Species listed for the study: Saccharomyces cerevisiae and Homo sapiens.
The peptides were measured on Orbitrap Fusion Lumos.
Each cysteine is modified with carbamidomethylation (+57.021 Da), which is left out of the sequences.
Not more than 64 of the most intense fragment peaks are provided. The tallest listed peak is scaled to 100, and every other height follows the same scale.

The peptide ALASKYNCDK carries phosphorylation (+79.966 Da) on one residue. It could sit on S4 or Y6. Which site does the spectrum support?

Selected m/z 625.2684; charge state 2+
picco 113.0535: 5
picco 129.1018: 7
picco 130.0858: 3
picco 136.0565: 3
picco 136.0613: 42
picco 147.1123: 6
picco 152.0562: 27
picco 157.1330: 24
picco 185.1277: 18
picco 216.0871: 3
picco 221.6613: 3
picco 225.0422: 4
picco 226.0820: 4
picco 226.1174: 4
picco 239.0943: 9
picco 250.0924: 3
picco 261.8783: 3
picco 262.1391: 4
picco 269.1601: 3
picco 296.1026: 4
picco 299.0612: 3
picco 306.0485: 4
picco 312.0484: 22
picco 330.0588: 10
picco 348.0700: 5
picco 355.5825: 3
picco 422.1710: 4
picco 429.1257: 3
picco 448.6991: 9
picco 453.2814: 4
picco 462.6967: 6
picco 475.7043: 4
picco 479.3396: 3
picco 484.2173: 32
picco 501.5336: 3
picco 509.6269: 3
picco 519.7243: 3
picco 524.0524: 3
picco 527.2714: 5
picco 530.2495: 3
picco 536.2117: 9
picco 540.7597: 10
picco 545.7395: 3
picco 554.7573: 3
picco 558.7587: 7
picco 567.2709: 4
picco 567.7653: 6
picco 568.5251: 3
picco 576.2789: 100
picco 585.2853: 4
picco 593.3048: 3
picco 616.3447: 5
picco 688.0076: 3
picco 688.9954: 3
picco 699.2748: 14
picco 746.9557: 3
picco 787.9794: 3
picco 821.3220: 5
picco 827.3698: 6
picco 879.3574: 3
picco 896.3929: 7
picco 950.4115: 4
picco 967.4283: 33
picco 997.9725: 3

The site turns out to be S4: ALAS[Phospho]KYNCDK. Supporting ion data: y5 at 699.2748 and y6 at 827.3698. Fit: S4, not Y6.

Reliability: firm
Ions assigned:
y1 +K	147.1123
y2 +D	262.1391
y3 +C	422.1710
y4 +N	536.2117
y5 +Y	699.2748
y6 +K	827.3698
b2 +AL	185.1277
y1-H2O	129.1018
y1-NH3	130.0858
y7-H3PO4	896.3929
y7-H3PO4^2	448.6991
y8-H3PO4	967.4283
y8-H3PO4^2	484.2173
y9-H3PO4^2	540.7597
b5-H3PO4	453.2814
b6-H3PO4	616.3447
a2	157.1330
parent-H3PO4^2	576.2789
int S[Phospho]K	296.1026